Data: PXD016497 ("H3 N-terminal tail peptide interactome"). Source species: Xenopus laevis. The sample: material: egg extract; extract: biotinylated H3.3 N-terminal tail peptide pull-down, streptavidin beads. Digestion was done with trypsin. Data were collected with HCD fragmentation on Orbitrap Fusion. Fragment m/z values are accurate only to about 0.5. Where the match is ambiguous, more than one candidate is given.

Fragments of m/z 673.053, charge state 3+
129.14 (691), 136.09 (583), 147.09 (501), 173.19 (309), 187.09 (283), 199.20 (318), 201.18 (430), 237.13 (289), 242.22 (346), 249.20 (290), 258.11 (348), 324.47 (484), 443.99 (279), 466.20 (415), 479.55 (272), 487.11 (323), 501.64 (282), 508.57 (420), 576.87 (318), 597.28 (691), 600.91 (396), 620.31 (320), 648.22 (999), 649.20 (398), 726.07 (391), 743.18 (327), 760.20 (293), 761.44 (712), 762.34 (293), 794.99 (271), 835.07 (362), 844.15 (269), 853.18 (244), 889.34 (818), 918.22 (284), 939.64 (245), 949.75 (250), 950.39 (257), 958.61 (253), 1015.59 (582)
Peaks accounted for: {"147.09": "y1 +K", "958.61": "y8", "479.55": "y8(2+)", "1015.59": "y9 +G", "508.57": "y9(2+)", "648.22": "b5", "761.44": "b6 +L", "889.34": "b7 +Q", "501.64": "b8(2+) +L", "129.14": "a1 or y1-H2O", "136.09": "immonium Y", "649.20": "b5+i", "762.34": "b6+i"}
Interpretation: RYQEALQLGSQLLKELK
Match confidence: 0.99
Mods: none
Calculated mass: 2016.1368 Da
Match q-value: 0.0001
From protein: PCI domain-containing protein (XELAEV_18046070mg, A0A974BSZ1)
Protein's organism: Xenopus laevis
Measured neutral mass: 2016.137 Da
Residues the ladder does not order: R1-A5, S10-L16